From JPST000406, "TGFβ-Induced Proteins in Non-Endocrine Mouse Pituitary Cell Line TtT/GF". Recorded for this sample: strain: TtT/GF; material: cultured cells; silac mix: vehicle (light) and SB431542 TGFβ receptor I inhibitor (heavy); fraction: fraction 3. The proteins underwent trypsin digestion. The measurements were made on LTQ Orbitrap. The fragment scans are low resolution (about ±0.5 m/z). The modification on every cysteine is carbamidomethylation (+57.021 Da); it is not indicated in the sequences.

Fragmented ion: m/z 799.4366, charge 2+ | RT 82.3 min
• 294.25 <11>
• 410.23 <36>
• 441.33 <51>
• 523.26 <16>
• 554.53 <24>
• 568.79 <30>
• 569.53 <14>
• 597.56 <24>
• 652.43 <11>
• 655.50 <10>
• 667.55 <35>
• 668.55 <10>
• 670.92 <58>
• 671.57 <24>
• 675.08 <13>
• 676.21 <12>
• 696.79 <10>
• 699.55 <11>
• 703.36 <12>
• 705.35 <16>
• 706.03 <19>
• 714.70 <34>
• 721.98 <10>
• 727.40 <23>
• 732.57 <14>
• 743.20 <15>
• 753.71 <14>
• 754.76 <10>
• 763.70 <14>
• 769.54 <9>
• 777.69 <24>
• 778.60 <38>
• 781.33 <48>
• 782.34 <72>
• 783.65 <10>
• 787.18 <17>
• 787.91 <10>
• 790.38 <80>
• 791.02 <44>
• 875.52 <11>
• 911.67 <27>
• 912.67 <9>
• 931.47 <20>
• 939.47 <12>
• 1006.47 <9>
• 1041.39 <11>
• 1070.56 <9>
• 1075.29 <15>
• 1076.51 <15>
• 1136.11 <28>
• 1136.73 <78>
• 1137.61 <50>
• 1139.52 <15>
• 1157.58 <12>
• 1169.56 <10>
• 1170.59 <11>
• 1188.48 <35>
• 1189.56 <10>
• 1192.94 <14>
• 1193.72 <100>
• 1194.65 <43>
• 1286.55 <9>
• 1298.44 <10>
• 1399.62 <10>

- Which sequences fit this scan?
  IGSFGPQEDLLFLR[+6.0201], very strong, 99%

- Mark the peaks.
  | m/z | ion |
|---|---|
| 294.25 | y2 |
| 441.33 | y3 |
| 554.53 | y4 |
| 667.55 | y5 |
| 911.67 | y7 |
| 1136.73 | y9 |
| 568.79 | y9(2+) |
| 1193.72 | y10 |
| 597.56 | y10(2+) |
| 670.92 | y11(2+) |
| 714.70 | y12(2+) |
| 743.20 | y13(2+) |
| 931.47 | b9 |
| 1157.58 | b11 |
| 790.38 | precursor-H2O(2+) |
| 668.55 | y5 isotope |
| 912.67 | y7 isotope |
| 1137.61 | y9 isotope |
| 1194.65 | y10 isotope |